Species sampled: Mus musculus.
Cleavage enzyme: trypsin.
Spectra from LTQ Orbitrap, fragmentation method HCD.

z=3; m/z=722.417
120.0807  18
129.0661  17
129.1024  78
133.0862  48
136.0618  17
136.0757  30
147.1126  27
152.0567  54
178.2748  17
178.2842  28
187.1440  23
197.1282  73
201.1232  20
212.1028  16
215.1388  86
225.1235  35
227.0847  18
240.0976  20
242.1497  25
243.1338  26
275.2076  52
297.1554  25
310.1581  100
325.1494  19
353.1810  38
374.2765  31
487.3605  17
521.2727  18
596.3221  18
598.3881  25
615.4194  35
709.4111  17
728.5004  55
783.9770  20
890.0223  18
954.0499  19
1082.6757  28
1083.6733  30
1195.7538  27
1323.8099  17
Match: ELQQTLEQLK(+226.08)IQLVKK, 90%
Modifications: biotinylation on K10
Elemental formula: C97H169N25O28S
Explained intensity: 50%
Source protein: Nuclear mitotic apparatus protein 1 (Numa1, E9Q7G0)
Residues: 1069-1084
Protein's organism: Mus musculus
Precursor neutral mass: 2164.229 Da
Marked peaks: y1-18 129.10, y1 147.11, a2 215.14, b2-18 225.12, b2 243.13, y2 275.21, b3-18 353.18, y3 374.28, y4 487.36, int(QLK(+226.08)) 596.32, y8(2+) 598.39, y5 615.42, int(QLK(+226.08)I) 709.41, y6 728.50, y7 1082.68, y7 13C 1083.67, y8 1195.75, y9 1323.81